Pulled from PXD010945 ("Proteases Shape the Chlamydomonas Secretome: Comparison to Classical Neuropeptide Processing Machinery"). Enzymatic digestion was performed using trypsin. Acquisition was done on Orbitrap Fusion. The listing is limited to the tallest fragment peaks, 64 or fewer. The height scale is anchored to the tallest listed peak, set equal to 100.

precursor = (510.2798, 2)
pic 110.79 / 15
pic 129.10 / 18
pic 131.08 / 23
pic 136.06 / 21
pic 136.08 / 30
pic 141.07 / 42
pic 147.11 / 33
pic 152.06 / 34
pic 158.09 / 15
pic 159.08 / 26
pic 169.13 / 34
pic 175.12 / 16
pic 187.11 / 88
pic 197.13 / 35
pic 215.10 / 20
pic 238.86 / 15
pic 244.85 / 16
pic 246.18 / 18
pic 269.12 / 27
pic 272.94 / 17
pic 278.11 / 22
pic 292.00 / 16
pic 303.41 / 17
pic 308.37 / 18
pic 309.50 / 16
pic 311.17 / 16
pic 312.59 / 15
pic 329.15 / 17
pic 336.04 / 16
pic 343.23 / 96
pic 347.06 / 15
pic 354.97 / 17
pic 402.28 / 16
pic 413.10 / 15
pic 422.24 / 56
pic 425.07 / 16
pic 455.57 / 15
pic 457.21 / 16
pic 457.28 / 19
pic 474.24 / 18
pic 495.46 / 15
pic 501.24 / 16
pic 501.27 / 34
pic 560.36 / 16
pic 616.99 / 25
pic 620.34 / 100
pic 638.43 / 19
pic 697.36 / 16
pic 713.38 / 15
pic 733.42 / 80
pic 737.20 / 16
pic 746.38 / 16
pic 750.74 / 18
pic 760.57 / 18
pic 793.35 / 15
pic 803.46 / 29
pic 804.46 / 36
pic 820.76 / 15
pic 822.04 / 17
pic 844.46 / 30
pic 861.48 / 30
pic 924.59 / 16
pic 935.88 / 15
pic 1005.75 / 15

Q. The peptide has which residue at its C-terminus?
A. Lysine (K).

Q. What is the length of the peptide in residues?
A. Residues: 9.

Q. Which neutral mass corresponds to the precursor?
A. Take the m/z, subtract 1.00728, multiply what remains by 2, and you get 1018.545 Da.

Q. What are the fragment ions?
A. [(147.11, "y1+"), (246.18, "y2+"), (343.23, "y3+"), (457.28, "y4+"), (620.34, "y5+"), (733.42, "y6+"), (861.48, "y7+"), (159.08, "b2+"), (129.10, "y1-H2O+"), (844.46, "y7-NH3+"), (141.07, "b2-H2O+"), (269.12, "b3-H2O+"), (131.08, "a2+"), (501.27, "precursor-H2O++"), (311.17, "internal NPV"), (474.24, "internal YNPV"), (136.08, "immonium Y")]

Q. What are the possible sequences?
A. GTQIYNPVK (0.99)

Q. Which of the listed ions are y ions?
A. y1, y2, y3, y4, y5, y6 and y7.

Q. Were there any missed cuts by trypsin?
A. Zero.

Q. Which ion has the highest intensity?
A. The peak at m/z 620.34 is y5+: the last 5 residues (YNPVK), charge 1+.